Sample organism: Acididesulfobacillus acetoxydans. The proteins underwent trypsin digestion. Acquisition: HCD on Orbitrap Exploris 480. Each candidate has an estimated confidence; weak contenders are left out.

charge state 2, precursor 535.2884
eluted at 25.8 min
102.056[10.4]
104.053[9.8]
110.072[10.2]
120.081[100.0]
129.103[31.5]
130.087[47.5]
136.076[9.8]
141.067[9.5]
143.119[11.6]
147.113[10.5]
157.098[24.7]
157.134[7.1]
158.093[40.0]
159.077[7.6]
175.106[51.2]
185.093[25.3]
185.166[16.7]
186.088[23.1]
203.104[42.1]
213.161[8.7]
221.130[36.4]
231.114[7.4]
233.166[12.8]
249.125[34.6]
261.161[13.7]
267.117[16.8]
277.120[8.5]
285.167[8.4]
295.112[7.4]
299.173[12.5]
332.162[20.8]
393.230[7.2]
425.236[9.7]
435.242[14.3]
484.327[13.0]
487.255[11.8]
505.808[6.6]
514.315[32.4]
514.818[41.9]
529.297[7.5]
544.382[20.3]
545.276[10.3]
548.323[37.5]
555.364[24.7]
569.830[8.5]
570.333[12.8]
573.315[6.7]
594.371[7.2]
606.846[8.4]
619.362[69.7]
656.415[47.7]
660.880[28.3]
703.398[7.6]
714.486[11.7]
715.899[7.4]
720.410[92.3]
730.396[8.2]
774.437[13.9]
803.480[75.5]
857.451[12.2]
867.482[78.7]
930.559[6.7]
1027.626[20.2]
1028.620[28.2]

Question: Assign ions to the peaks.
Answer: M immonium = 104.053 | F immonium = 120.081 | y1-17 = 158.093 | a2 = 175.106 | b2-18 = 185.093 | b2 = 203.104 | int. TF-28 = 221.130 | int. TF-18 = 231.114 | int. TF = 249.125 | b3-18 = 332.162 | y7-18(2+) = 425.236 | y3 = 435.242 | y4-64 = 484.327 | y4 = 548.323 | y5-64 = 555.364 | y5 = 619.362 | y6-64 = 656.415 | y6 = 720.410 | y7-64 = 803.480 | y7 = 867.482

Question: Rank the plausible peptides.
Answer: {"TTFTALM(+15.99)LR": 0.90}
Another precursor seems to contribute: NALFEPSEAVGIVKK, 3+, precursor 534.64. Ions: y1 = 147.113 | b2 = 186.088 | b3 = 299.173 | y5 = 544.382 | y7 = 714.486 | y10 = 1027.626